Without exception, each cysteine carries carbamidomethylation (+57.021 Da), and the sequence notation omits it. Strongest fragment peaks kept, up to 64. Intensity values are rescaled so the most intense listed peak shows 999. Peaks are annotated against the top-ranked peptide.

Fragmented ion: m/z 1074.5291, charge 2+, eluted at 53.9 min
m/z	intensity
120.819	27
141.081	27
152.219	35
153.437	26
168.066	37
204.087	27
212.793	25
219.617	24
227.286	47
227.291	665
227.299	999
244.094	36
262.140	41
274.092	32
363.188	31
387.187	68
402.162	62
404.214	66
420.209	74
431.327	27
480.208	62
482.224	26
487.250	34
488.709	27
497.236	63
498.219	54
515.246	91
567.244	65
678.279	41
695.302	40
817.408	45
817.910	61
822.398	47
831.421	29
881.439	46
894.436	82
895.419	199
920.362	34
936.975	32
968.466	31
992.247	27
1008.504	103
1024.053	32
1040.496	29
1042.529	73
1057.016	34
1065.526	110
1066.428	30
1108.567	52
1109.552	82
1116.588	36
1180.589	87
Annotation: {"y2 +N[+0.9840]K": 262.140, "y3 +T": 363.188, "y4 +G": 420.209, "y5 +M[+15.9949]": 567.244, "y6 +Q": 695.302, "y8 +SL": 895.419, "y9 +I": 1008.504, "y10 +T": 1109.552, "y11 +A": 1180.589, "y15++": 817.408, "y16++ +Q": 881.439, "b4": 387.187, "b5 +Q": 515.246, "b9": 968.466, "y6-NH3": 678.279, "y8-CH4SO": 831.421, "y11-CH4SO": 1116.588, "b5-H2O": 497.236, "b5-NH3": 498.219, "b8-H2O": 822.398, "a5": 487.250, "parent-CH4SO++": 1042.529, "parent-H2O++": 1065.526, "internal-GTDQ": 402.162, "y15++ M+1": 817.910}
Best hit: LGTDQPLDQATISLQM[+15.9949]GTN[+0.9840]K, 0.98
Elemental formula: C89H150N24O35S; Calculated monoisotopic mass: 2147.0416 Da; Error: +0.9 ppm; Protein match: Calponin-1 (CNN1, P51911); Location: 193-212; Neutral mass: 2147.044 Da

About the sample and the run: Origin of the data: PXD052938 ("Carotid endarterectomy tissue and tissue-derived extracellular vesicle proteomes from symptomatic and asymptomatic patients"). The sample was taken from Homo sapiens. Digestion of the proteins employed trypsin. Spectra were acquired by HCD fragmentation; the instrument was Orbitrap Exploris 480.